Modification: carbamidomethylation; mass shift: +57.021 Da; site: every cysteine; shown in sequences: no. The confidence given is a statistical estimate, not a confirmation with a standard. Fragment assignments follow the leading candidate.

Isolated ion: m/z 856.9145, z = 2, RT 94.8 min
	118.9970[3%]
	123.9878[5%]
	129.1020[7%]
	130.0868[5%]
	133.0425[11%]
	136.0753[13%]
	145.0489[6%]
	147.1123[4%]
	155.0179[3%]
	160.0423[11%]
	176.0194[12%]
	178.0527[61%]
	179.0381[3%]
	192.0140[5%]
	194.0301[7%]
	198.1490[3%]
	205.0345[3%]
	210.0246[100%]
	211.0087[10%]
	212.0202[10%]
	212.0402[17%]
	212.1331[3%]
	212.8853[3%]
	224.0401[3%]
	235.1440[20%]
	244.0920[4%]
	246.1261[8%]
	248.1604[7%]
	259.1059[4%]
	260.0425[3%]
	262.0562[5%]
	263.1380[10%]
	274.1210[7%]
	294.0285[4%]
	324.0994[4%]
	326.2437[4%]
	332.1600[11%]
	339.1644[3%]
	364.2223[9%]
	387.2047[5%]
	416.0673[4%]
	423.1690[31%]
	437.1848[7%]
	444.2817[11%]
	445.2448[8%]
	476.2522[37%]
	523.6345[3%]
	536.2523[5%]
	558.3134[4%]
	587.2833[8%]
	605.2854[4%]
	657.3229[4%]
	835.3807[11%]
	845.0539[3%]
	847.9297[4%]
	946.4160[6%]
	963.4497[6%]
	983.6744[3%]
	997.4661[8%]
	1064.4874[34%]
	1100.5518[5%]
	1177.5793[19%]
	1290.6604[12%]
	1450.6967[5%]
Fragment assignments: 147.1123 y1 +K | 248.1604 y2 +T | 476.2522 y4 +PM | 605.2854 y5 +E | 835.3807 y7 +TE | 963.4497 y8 +Q | 1064.4874 y9 +T | 1177.5793 y10 +I | 1290.6604 y11 +L | 1450.6967 y12 +C | 263.1380 b2 +VY | 423.1690 b3 +C | 536.2523 b4 +L | 129.1020 y1-H2O | 130.0868 y1-NH3 | 587.2833 y5-H2O | 946.4160 y8-NH3 | 235.1440 a2 | 387.2047 internal-CLI | 437.1848 internal-YCL | 133.0425 immonium C(cam) | 136.0753 immonium Y
Peptide call: VYCLITQTEEPMTK (confidence 0.99)
Modifications: only the fixed ones | Formula: C74H121N17O25S2 | Monoisotopic mass: 1711.8161 Da | Intensity explained: 41% | Backbone bonds with an ion: 10 of 13 | Protein match: Cleavage and polyadenylation specificity factor subunit 1 (Cpsf160, Q9V726) | Residues: 1046-1059

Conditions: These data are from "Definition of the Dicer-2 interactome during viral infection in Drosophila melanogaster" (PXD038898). This sample is of Drosophila melanogaster origin. Peptides were produced with trypsin as the protease. The data come from Q Exactive.